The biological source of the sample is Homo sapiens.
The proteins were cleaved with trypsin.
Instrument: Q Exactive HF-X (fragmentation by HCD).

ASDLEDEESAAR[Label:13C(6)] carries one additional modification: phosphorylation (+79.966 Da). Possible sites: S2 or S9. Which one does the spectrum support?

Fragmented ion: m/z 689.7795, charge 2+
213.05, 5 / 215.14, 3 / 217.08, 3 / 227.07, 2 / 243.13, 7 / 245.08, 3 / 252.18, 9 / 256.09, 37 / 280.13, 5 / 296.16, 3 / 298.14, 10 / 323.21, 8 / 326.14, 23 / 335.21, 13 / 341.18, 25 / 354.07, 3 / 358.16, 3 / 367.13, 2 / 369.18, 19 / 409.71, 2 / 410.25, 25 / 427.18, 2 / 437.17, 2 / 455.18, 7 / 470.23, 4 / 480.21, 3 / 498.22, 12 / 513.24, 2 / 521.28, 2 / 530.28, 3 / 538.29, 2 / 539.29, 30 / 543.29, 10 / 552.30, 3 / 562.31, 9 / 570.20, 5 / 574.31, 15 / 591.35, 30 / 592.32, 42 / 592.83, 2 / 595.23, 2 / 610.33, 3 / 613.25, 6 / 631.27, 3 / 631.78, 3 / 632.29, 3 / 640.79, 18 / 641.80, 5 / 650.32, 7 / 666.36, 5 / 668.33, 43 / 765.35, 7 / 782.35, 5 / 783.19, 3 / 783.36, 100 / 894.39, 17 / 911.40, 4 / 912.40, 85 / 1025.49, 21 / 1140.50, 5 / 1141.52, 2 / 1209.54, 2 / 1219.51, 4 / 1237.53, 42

AS[Phospho]DLEDEESAAR[Label:13C(6)], with S2 as the site. Judged by y6 at 668.33, y7 at 783.36 and y8 at 912.40, the fit is to S2 and not to S9.

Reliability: 0.99
Ion assignments: internal-LE-CO 215.14, internal-ES 217.08, internal-ED-H2O 227.07, internal-LE 243.13, internal-ED 245.08, y2 252.18, b3-H3PO4 256.09, y3 323.21, b3 354.07, internal-DLE 358.16, b4-H3PO4 369.18, y4 410.25, b5-H3PO4 498.22, y9++ 513.24, y5-H2O 521.28, y5 539.29, b6-H3PO4 613.25, precursor-H3PO4++ 640.79, y6-H2O 650.32, y6 668.33, y7-H2O 765.35, y7 783.36, y8-H2O 894.39, y8 912.40, y9 1025.49, y10 1140.50, y11-H3PO4 1209.54